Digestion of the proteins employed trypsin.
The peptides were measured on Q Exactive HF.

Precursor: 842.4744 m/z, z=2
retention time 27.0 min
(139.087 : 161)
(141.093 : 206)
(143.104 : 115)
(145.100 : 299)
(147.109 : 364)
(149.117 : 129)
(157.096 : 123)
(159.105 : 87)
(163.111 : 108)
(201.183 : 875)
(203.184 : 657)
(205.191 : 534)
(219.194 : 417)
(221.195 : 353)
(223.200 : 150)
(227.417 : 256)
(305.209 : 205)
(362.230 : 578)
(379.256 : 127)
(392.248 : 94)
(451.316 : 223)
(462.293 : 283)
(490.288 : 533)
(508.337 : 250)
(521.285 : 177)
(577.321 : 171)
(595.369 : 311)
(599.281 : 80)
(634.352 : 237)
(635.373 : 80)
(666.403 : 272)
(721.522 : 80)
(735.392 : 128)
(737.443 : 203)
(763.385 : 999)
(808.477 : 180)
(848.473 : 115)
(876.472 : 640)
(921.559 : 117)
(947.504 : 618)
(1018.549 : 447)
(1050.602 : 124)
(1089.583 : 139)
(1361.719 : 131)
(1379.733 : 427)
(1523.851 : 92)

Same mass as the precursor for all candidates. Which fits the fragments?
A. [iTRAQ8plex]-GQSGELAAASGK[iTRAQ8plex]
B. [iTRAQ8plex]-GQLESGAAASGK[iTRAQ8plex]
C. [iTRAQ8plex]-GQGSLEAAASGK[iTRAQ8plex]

Which one? A, [iTRAQ8plex]-GQSGELAAASGK[iTRAQ8plex].

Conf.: secure, 99%
Peak identities:
305.21	cleaved tag
362.23	b1
451.32	y1
462.29	a2
490.29	b2
508.34	y2
577.32	b3
595.37	y3
634.35	b4
666.40	y4
735.39	a5
737.44	y5
763.39	b5
808.48	y6
848.47	a6
876.47	b6
921.56	y7
947.50	b7
1018.55	b8
1050.60	y8
1089.58	b9